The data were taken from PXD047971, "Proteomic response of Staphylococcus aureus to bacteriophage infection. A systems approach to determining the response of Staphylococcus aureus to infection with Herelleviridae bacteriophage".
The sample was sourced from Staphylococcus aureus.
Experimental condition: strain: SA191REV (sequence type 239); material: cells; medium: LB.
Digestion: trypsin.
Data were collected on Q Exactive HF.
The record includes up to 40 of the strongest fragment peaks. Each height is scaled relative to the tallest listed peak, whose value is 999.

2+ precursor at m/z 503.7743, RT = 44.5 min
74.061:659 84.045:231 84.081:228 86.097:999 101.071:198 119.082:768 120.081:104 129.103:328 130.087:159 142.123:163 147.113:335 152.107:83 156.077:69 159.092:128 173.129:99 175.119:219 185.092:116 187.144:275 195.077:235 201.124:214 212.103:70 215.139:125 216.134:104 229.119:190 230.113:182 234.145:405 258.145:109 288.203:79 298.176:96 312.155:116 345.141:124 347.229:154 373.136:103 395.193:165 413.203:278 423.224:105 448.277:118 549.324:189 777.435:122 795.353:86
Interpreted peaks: y1 +K at 147.11 | y2 +S at 234.15 | y3 +I at 347.23 | y4 +T at 448.28 | y5 +T at 549.32 | y7 +DI at 777.44 | b2 +TQ at 230.11 | b3 +D at 345.14 | y1-H2O at 129.10 | y1-NH3 at 130.09 | y2-H2O at 216.13 | b2-H2O at 212.10 | a1 at 74.06 | IS-CO internal at 173.13 | IT-CO internal at 187.14 | IS internal at 201.12 | IT internal at 215.14 | DI internal at 229.12 | immonium Q-NH3 at 84.05 | immonium K-NH3 at 84.08 | immonium L/I at 86.10 | immonium Q at 101.07
Candidate peptides:
* TQDITTISK	99%
Formula: C42H75N11O17
Calculated monoisotopic mass: 1005.5342 Da
Precursor error: -0.2 ppm
Explained intensity: 65%
Bonds covered: 7 of 8
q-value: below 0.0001
From protein: Endoribonuclease MazF (A0A1C9ZYL8)
Protein positions: 138-146
Species: Staphylococcus aureus
Neutral mass: 1005.534 Da